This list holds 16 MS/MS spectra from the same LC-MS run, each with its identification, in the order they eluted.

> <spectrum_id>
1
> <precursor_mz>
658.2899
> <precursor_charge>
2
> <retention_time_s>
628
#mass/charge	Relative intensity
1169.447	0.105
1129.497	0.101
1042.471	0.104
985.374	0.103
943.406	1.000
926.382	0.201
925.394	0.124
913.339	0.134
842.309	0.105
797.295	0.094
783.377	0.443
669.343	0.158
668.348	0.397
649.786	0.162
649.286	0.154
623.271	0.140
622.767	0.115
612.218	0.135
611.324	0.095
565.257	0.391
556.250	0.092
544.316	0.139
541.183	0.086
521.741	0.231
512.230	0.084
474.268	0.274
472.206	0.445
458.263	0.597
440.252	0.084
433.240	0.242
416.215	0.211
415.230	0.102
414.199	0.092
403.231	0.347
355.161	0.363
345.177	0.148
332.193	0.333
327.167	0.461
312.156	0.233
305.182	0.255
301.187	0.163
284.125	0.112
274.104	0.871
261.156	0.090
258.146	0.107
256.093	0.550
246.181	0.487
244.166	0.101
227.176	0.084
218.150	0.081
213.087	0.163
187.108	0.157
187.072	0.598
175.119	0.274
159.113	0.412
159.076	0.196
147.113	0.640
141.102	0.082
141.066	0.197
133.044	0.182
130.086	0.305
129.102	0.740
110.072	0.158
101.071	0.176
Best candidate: ADSVC[+57.0215]DGHAAGQK (99%)
Mods: carbamidomethylation on C5 | Molecular formula: C51H82N18O21S | Share of listed intensity explained: 68% | Backbone bonds with an ion: 11 of 12 | Organism: Mus musculus | Neutral mass: 1314.565 Da | Residues whose order the peaks leave open: G11-Q12
Fragment matches: imm Q (101.071) | imm H (110.072) | y1-H2O (129.102) | y1-NH3 (130.086) | imm C(cam) (133.044) | y1 (147.113) | a2 (159.076) | SV-CO internal (159.113) | b2 (187.072) | SV internal (187.108) | b3-H2O (256.093) | y2-NH3 (258.146) | b3 (274.104) | y3 (332.193) | b4-H2O (355.161) | y4 (403.231) | y9^2 (472.206) | y5 (474.268) | y10^2 (521.741) | y11-H2O^2 (556.250) | y11^2 (565.257) | y6 (611.324) | y12^2 (622.767) | y12^2 M+1 (623.271) | p-H2O^2 (649.286) | p-H2O^2 M+1 (649.786) | y7 (668.348) | y8 (783.377) | b8 (842.309) | b9 (913.339) | y9-H2O (925.394) | y9-NH3 (926.382) | y9 (943.406) | y10 (1042.471) | y11 (1129.497)

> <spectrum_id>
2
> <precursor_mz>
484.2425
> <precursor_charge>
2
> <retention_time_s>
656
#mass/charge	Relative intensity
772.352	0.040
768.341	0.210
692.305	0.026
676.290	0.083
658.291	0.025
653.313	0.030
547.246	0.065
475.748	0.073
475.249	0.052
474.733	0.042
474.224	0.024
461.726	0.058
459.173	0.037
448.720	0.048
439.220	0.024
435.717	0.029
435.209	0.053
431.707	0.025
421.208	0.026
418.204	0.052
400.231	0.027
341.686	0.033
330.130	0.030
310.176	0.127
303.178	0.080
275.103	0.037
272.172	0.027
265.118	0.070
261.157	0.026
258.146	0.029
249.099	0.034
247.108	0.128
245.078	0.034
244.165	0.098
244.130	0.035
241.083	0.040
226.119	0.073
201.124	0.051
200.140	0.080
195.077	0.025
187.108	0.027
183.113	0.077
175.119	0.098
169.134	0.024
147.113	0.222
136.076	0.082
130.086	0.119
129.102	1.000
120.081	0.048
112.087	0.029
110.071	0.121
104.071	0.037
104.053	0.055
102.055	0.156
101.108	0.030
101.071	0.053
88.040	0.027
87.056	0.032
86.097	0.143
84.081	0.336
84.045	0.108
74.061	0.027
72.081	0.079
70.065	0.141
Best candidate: AKDVDEYK (99%)
Mods: none | Molecular formula: C42H66N10O16 | Share of listed intensity explained: 55% | Backbone bonds with an ion: 6 of 7 | Organism: Mus musculus | Neutral mass: 966.470 Da | Residues whose order the peaks leave open: V4-D5
Fragment matches: imm V (72.081) | imm E-H2O (84.045) | imm K-NH3 (84.081) | imm D (88.040) | imm K (101.108) | imm E (102.055) | y1-H2O (129.102) | y1-NH3 (130.086) | imm Y (136.076) | y1 (147.113) | b2-NH3 (183.113) | b2 (200.140) | y2 (310.176) | DVD internal (330.130) | y3-H2O (421.208) | y3 (439.220) | y7^2 (448.720) | DVDE internal (459.173) | y5 (653.313) | y6 (768.341)

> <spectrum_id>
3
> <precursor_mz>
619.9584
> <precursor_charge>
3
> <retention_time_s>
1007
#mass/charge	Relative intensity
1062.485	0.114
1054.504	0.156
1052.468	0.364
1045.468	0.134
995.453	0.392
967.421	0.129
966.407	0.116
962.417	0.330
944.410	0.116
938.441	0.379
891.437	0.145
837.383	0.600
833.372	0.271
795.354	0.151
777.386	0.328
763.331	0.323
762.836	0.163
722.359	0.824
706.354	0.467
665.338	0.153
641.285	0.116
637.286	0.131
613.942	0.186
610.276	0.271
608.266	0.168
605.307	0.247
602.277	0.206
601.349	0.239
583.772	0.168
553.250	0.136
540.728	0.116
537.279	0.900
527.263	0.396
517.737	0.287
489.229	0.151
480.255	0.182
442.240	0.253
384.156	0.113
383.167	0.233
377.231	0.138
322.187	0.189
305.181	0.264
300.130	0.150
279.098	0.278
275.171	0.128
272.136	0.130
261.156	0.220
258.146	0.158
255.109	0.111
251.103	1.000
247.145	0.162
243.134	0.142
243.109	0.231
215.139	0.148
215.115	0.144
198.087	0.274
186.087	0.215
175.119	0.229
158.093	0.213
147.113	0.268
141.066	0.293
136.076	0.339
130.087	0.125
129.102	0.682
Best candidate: KTDYESAGNNATYHGTK at M+1 (90%)
Mods: none | Molecular formula: C78H117N23O30 | Share of listed intensity explained: 28% | Backbone bonds with an ion: 9 of 16 | Neutral mass: 1856.853 Da (M+1 peak) | Residues whose order the peaks leave open: K1-E5, S6-A7, G8-N9, G15-T16
Fragment matches: y1-H2O (129.102) | y1-NH3 (130.087) | imm Y (136.076) | y1 (147.113) | AGN internal (243.109) | NNA internal (300.130) | y3 (305.181) | y4 (442.240) | b10^2 (540.728) | y12-NH3^2 (602.277) | y5 (605.307) | p-NH3^3 (613.942) | b5 (637.286) | y6 (706.354) | y7 (777.386) | b7 (795.354) | y8 (891.437) | b9 (966.407) | y10-NH3 (1045.468) | y10 (1062.485)

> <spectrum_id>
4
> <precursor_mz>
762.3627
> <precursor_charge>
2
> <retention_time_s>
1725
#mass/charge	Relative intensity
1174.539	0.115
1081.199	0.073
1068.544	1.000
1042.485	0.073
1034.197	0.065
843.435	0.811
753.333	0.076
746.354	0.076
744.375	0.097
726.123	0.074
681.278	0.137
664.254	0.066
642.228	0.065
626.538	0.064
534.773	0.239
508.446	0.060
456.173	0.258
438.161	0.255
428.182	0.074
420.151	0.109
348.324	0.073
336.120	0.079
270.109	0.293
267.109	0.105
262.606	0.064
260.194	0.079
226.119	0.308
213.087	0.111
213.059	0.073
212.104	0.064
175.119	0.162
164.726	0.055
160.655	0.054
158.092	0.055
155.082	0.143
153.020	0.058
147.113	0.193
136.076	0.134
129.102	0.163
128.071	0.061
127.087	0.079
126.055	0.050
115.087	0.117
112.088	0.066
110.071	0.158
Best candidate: GPDGEPQPGLESQGR (90%)
Mods: none | Molecular formula: C62H98N20O25 | Share of listed intensity explained: 61% | Backbone bonds with an ion: 5 of 14 | Organism: Mus musculus | Neutral mass: 1522.711 Da | Residues whose order the peaks leave open: G1-P2, G4-E5, P6-Q7, P8-G14
Fragment matches: imm R-NH3 (112.088) | a2 (127.087) | b2 (155.082) | y1-NH3 (158.092) | y1 (175.119) | PD internal (213.087) | PQ internal (226.119) | b3 (270.109) | b5-H2O (438.161) | b5 (456.173) | y10^2 (534.773) | b7-NH3 (664.254) | b7 (681.278) | y8 (843.435) | y10 (1068.544)

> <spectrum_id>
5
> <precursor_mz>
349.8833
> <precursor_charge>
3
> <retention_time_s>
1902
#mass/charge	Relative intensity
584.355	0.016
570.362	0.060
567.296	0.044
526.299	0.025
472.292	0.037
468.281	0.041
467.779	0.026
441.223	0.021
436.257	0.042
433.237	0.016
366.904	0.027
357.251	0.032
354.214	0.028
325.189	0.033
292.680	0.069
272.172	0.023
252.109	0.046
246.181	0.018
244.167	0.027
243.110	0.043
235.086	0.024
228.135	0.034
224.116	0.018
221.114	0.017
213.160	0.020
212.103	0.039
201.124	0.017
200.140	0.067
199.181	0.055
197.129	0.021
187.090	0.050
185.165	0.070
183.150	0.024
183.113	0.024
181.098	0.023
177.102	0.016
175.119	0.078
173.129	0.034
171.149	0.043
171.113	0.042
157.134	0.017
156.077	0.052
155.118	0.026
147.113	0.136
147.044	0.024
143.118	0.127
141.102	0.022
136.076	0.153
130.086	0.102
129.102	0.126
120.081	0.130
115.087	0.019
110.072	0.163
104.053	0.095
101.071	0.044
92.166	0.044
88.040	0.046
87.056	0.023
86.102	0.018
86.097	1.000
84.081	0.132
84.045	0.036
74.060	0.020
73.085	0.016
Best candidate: ILNHPNIVK (99%)
Mods: none | Molecular formula: C48H82N14O12 | Share of listed intensity explained: 56% | Backbone bonds with an ion: 5 of 8 | Neutral mass: 1046.628 Da | Residues whose order the peaks leave open: L2-N3, P5-I7
Fragment matches: y1^2 (74.060) | imm K-NH3 (84.081) | imm L/I (86.097) | imm N (87.056) | imm H (110.072) | y1-H2O (129.102) | y1-NH3 (130.086) | y1 (147.113) | IV-CO internal (185.165) | a2 (199.181) | LN-CO internal (200.140) | PN internal (212.103) | IV internal (213.160) | NH-CO internal (224.116) | LN internal (228.135) | y2 (246.181) | NH internal (252.109) | PNI internal (325.189) | y6^2 (354.214) | y8^2 (467.779) | y5 (570.362)

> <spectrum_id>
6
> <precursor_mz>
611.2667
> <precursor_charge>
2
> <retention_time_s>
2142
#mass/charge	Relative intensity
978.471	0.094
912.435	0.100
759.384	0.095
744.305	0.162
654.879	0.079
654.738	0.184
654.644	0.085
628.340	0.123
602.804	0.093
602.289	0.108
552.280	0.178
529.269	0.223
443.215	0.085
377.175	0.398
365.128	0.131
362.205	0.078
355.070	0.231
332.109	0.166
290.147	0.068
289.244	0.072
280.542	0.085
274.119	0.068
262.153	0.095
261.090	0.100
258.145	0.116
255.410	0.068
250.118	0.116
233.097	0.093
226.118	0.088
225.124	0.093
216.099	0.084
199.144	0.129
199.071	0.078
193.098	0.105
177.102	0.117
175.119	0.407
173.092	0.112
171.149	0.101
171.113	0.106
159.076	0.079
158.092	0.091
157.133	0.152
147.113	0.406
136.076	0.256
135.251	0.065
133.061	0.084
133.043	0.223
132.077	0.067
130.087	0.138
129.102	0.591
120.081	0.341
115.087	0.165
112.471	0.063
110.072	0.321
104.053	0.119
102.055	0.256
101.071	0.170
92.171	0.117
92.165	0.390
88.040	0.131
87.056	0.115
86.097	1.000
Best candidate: TDDMMVPEQR (90%)
Mods: none | Molecular formula: C48H80N14O19S2 | Share of listed intensity explained: 18% | Backbone bonds with an ion: 5 of 9 | Organism: Mus musculus | Neutral mass: 1220.519 Da | Residues whose order the peaks leave open: T1-D3, P7-Q9
Fragment matches: imm D (88.040) | imm Q (101.071) | imm E (102.055) | imm M (104.053) | y1-NH3 (158.092) | y1 (175.119) | b2-H2O (199.071) | b3 (332.109) | y4 (529.269) | y5 (628.340) | y6 (759.384)

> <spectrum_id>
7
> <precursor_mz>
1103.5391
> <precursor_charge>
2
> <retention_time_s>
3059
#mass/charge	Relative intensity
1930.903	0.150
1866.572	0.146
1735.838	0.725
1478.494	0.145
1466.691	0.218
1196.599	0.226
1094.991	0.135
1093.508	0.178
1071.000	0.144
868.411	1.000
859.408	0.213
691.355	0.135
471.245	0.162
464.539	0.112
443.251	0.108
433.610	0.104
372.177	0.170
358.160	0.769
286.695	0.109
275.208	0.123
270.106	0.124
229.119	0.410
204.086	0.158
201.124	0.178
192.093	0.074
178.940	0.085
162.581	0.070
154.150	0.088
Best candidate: VEELPGDNGVEFTQDDSVKK (90%)
Mods: none | Molecular formula: C94H148N24O37 | Share of listed intensity explained: 73% | Backbone bonds with an ion: 7 of 19 | Organism: Mus musculus | Neutral mass: 2205.064 Da | Residues whose order the peaks leave open: V1-E2, P5-D7, N8-V10, E11-Q14, D15-V18
Fragment matches: a2 (201.124) | b2 (229.119) | PGD internal (270.106) | y2 (275.208) | b3 (358.160) | EEL internal (372.177) | a4 (443.251) | b4 (471.245) | y6 (691.355) | y16-H2O^2 (859.408) | y16^2 (868.411) | y10 (1196.599) | y13 (1466.691) | y16 (1735.838)

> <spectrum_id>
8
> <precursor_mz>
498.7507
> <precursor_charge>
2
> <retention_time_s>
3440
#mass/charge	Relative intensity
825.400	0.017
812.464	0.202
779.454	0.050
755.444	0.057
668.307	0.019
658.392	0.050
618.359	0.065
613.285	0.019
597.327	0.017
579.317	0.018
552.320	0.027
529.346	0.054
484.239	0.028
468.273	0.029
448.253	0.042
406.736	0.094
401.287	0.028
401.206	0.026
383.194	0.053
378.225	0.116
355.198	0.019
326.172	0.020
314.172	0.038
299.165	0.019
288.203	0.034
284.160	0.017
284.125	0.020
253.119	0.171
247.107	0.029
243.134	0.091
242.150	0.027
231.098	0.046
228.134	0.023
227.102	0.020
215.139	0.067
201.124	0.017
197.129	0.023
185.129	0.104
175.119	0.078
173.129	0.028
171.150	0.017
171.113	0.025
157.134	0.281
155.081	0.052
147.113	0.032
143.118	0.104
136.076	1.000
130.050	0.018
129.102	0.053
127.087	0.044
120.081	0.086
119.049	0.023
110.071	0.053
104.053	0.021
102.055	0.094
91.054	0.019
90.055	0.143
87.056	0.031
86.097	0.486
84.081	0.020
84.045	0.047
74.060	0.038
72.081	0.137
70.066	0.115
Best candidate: LEASITEYA (98%)
Mods: none | Molecular formula: C44H69N9O17 | Share of listed intensity explained: 49% | Backbone bonds with an ion: 5 of 8 | Organism: Mus musculus | Neutral mass: 995.487 Da | Residues whose order the peaks leave open: L1-E2, I5-E7
Fragment matches: imm T (74.060) | imm E-H2O (84.045) | imm L/I (86.097) | y1 (90.055) | imm E (102.055) | imm Y (136.076) | SI-CO internal (173.129) | SI internal (201.124) | a2 (215.139) | TE internal (231.098) | b2 (243.134) | y2 (253.119) | b3 (314.172) | b4-H2O (383.194) | b4 (401.206) | b6-H2O (597.327)
Probably co-isolated: ALGPEQLLR (2+, m/z 498.80): y1 (175.119) | b2 (185.129) | b3 (242.150) | y2 (288.203) | y3 (401.287) | y4 (529.346) | y5 (658.392) | y6 (755.444) | y7 (812.464)

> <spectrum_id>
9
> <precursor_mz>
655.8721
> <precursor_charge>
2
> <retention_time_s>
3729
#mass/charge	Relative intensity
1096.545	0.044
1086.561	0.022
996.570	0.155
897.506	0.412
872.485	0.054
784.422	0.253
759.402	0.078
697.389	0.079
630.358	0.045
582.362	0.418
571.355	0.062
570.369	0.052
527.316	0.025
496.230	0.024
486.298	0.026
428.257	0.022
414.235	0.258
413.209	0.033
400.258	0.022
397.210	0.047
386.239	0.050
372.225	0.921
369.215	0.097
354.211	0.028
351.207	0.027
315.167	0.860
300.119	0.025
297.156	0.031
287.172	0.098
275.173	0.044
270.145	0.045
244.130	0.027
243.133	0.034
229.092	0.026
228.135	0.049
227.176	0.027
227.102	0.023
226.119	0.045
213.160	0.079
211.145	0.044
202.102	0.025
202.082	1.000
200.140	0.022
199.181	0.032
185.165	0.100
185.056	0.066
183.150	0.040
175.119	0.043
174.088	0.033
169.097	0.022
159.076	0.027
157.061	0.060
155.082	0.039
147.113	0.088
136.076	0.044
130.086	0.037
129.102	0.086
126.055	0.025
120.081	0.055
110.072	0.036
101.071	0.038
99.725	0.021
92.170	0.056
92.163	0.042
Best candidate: SNLVISDPIPGAK (90%) / AKDVLAKFQYK (5%)
Another sequence also explains some of the peaks.
Mods: none | Molecular formula: C58H99N15O19 | Share of listed intensity explained: 80% | Backbone bonds with an ion: 9 of 12 | Neutral mass: 1309.730 Da | Residues whose order the peaks leave open: S1-N2, P8-I9, G11-A12
Fragment matches, taking the likeliest candidate: y1-H2O (129.102) | y1-NH3 (130.086) | y1 (147.113) | PG internal (155.082) | a2 (174.088) | PI-CO internal (183.150) | b2-NH3 (185.056) | LV-CO internal (185.165) | y2-H2O (200.140) | b2 (202.082) | PI internal (211.145) | LV internal (213.160) | PGA internal (226.119) | NL internal (228.135) | y3 (275.173) | a3 (287.172) | b3-H2O (297.156) | SDP internal (300.119) | b3 (315.167) | y4-H2O (354.211) | y4 (372.225) | a4 (386.239) | b4-NH3 (397.210) | b4 (414.235) | b5 (527.316) | y6 (582.362) | y7 (697.389) | y8 (784.422) | y9 (897.506) | y10 (996.570)

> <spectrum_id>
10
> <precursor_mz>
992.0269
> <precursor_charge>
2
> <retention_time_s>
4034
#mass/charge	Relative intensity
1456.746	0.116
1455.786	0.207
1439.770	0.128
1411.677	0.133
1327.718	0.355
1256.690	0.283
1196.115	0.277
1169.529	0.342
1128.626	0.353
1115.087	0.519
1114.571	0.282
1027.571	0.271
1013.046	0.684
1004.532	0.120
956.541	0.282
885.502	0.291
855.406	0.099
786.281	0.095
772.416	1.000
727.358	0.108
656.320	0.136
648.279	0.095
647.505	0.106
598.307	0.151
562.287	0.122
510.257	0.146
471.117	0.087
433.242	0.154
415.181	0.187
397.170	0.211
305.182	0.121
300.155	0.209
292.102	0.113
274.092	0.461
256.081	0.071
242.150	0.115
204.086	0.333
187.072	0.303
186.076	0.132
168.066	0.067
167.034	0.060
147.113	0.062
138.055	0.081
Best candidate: EVGELQAQTAALPLEQASK (99%)
Mods: none | Molecular formula: C85H143N23O31 | Share of listed intensity explained: 53% | Backbone bonds with an ion: 13 of 18 | Organism: Mus musculus | Neutral mass: 1982.039 Da | Residues whose order the peaks leave open: E1-E4, P13-L14, A17-S18
Fragment matches: y1 (147.113) | GE internal (187.072) | LQ internal (242.150) | GEL internal (300.155) | y3 (305.182) | b4-H2O (397.170) | b4 (415.181) | y4 (433.242) | b5-H2O (510.257) | y5 (562.287) | b6 (656.320) | b7 (727.358) | y7 (772.416) | b8 (855.406) | y8 (885.502) | y9 (956.541) | y10 (1027.571) | y11 (1128.626) | y12 (1256.690) | y13 (1327.718) | y14 (1455.786)

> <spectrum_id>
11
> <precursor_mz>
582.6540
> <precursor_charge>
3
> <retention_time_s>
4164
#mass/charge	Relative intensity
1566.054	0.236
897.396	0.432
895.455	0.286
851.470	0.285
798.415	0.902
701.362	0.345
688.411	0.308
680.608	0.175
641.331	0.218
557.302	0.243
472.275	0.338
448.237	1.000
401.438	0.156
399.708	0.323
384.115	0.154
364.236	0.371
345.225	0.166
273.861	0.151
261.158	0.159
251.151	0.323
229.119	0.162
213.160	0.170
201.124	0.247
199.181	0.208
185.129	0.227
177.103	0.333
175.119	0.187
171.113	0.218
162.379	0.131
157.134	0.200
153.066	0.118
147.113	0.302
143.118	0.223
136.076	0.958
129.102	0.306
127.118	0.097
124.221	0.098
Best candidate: IHLPLNYPPGSPDLGR (99%)
Mods: none | Molecular formula: C80H124N22O22 | Share of listed intensity explained: 61% | Backbone bonds with an ion: 9 of 15 | Organism: Mus musculus | Neutral mass: 1744.940 Da | Residues whose order the peaks leave open: I1-H2, P4-N6, G10-S11, P12-D13, L14-G15
Fragment matches: imm Y (136.076) | LG-CO internal (143.118) | LG internal (171.113) | y1 (175.119) | DL-CO internal (201.124) | DL internal (229.119) | b2 (251.151) | y3 (345.225) | b3 (364.236) | y8^2 (399.708) | y9^2 (448.237) | y5 (557.302) | b6 (688.411) | y7 (701.362) | y8 (798.415) | b7 (851.470) | y9 (895.455)

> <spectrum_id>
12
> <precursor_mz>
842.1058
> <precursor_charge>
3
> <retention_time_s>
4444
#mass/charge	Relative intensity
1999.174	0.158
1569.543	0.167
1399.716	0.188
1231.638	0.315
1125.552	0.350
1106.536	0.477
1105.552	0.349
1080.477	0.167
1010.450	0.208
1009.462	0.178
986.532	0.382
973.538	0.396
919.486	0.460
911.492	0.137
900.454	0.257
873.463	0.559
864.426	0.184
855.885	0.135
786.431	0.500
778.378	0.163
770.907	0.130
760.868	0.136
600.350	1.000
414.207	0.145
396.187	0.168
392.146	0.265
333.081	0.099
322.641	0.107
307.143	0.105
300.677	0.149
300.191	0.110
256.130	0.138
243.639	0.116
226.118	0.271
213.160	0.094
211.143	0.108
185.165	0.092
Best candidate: IVSAGEQQSPQPASSALSWPITGGR (90%)
Mods: none | Molecular formula: C109H174N32O37 | Share of listed intensity explained: 52% | Backbone bonds with an ion: 9 of 24 | Organism: Mus musculus | Neutral mass: 2523.296 Da | Residues whose order the peaks leave open: I1-V2, A4-S9, P10-Q11, P12-A13, S14-A16, P20-R25
Fragment matches: a2 (185.165) | PI internal (211.143) | b2 (213.160) | PQ internal (226.118) | y5-NH3^2 (243.639) | PAS internal (256.130) | b3 (300.191) | y6^2 (300.677) | y6 (600.350) | y7 (786.431) | y8 (873.463) | b9 (900.454) | y9 (986.532) | b11 (1125.552) | y12 (1231.638) | y14 (1399.716)

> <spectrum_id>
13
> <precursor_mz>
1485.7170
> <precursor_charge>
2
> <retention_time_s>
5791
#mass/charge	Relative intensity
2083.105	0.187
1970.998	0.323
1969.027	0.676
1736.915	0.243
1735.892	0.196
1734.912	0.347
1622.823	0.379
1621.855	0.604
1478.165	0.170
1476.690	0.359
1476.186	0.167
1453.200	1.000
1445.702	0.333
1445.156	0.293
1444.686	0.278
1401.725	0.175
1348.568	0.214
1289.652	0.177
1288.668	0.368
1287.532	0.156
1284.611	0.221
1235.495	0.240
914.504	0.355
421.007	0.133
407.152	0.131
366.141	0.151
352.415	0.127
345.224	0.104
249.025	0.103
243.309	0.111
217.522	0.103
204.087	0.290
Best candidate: NYEFM[+15.9949]WNPHLGYILTC[+57.0215]PSNLGTGLR at M+1 (90%)
Mods: oxidation on M5 and carbamidomethylation on C16 | Molecular formula: C134H197N35O38S2 | Share of listed intensity explained: 57% | Backbone bonds with an ion: 9 of 24 | Neutral mass: 2969.419 Da (M+1 peak) | Residues whose order the peaks leave open: N1-E3, F4-W6, P8-H9, G11-Y12, L14-C16, P17-T22, G23-R25
Fragment matches: y3 (345.224) | b3 (407.152) | y9 (914.504) | b9 (1235.495) | y12 (1288.668) | b10 (1348.568) | y13 (1401.725) | p-CH4SO^2 (1453.200) | p-H2O^2 (1476.186) | p-NH3^2 (1476.690) | y15 (1621.855) | y16 (1734.912) | y18 (1969.027) | y19 (2083.105)

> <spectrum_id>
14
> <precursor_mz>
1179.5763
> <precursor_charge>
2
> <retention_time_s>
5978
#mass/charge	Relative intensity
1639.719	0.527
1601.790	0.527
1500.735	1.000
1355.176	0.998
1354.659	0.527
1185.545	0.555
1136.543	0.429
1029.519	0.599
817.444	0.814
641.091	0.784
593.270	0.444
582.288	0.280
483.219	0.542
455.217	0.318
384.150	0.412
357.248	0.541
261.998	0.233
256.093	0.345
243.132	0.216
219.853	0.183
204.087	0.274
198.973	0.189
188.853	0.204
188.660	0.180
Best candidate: LEVTWQTPSTWPDPESFPLK (90%)
Mods: none | Molecular formula: C111H160N24O33 | Share of listed intensity explained: 33% | Backbone bonds with an ion: 6 of 19 | Organism: Mus musculus | Neutral mass: 2357.138 Da | Residues whose order the peaks leave open: L1-E2, V3-Q6, P8-W11, P12-D13, P14-F17, P18-K20
Fragment matches: b2 (243.132) | y3 (357.248) | y7 (817.444) | y9 (1029.519) | y13 (1500.735) | y14 (1601.790)

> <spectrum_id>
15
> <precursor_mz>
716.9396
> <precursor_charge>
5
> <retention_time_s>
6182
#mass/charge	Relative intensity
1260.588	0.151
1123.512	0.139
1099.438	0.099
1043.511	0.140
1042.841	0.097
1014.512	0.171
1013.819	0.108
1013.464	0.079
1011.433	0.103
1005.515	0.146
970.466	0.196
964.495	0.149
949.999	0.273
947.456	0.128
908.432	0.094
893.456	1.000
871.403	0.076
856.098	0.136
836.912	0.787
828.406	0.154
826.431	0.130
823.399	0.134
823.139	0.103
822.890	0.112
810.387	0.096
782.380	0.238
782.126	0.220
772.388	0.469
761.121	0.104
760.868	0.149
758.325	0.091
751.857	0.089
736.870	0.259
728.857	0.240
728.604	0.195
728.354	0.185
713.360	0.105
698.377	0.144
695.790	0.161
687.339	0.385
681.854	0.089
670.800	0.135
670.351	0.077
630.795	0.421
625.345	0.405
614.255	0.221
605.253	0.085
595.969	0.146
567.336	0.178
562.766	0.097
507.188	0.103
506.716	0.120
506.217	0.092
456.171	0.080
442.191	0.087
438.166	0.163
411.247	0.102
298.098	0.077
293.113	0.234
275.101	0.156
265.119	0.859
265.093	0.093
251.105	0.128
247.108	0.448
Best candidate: EYYSEADASHC[+57.0215]IQQILEAVLHC[+57.0215]HQMGVVHR (99%)
Mods: carbamidomethylation on C11 and carbamidomethylation on C22 | Molecular formula: C153H234N46O48S3 | Share of listed intensity explained: 58% | Backbone bonds with an ion: 15 of 29 | Neutral mass: 3579.662 Da | Residues whose order the peaks leave open: E1-Y2, S4-E5, A6-Q14, C22-H23, G26-V27, V28-R30
Fragment matches: YS internal (251.105) | a2 (265.119) | b2-H2O (275.101) | b2 (293.113) | HC[+57.0215] internal (298.098) | y3 (411.247) | b3-H2O (438.166) | b3 (456.171) | y5 (567.336) | y15^3 (595.969) | y10^2 (630.795) | y11^2 (687.339) | y6 (698.377) | y12-NH3^2 (728.354) | y12-NH3^2 M+1 (728.857) | y12^2 (736.870) | y13^2 (772.388) | y7 (826.431) | y14-NH3^2 (828.406) | y14^2 (836.912) | y15^2 (893.456) | y16^2 (949.999) | y25^3 (970.466) | y17-NH3^2 (1005.515) | y9 (1123.512) | y10 (1260.588)

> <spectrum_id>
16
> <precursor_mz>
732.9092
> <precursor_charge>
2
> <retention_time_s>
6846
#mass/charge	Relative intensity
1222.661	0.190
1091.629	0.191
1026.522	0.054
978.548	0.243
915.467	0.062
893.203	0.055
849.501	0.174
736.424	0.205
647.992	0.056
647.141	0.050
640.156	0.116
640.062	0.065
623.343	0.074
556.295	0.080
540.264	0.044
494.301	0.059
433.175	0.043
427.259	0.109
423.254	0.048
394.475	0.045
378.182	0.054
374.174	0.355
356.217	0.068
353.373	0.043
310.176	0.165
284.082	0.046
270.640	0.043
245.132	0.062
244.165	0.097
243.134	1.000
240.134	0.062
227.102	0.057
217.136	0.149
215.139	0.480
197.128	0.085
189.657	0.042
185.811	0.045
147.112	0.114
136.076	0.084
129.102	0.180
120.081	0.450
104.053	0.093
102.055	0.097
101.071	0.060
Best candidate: LEMLEIIEAIYK (99%)
Mods: none | Molecular formula: C68H113N13O20S | Share of listed intensity explained: 68% | Backbone bonds with an ion: 10 of 11 | Organism: Mus musculus | Neutral mass: 1463.804 Da | Residues whose order the peaks leave open: L1-E2
Fragment matches: imm E (102.055) | imm M (104.053) | y1-H2O (129.102) | imm Y (136.076) | y1 (147.112) | a2 (215.139) | ML-CO internal (217.136) | b2 (243.134) | ML internal (245.132) | y2 (310.176) | LEI internal (356.217) | b3 (374.174) | y3 (423.254) | y4 (494.301) | y5 (623.343) | y6 (736.424) | y7 (849.501) | y8 (978.548) | y9 (1091.629) | y10 (1222.661)

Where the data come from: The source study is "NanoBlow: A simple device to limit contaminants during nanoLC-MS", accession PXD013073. The sample was taken from Mus musculus. The study tests a simple gas-curtain device (NanoBlow) that keeps contaminant ions out of the mass spectrometer inlet during nanoLC-MS. A mouse brain tryptic digest was injected repeatedly at two peptide loads to follow contaminant build-up and peptide identifications over many injections. The sample: material: brain tryptic digest; dose: 100 ng peptide injected. The protein sample was treated with trypsin for digestion. Fragmentation was carried out by HCD, with Q Exactive as the instrument.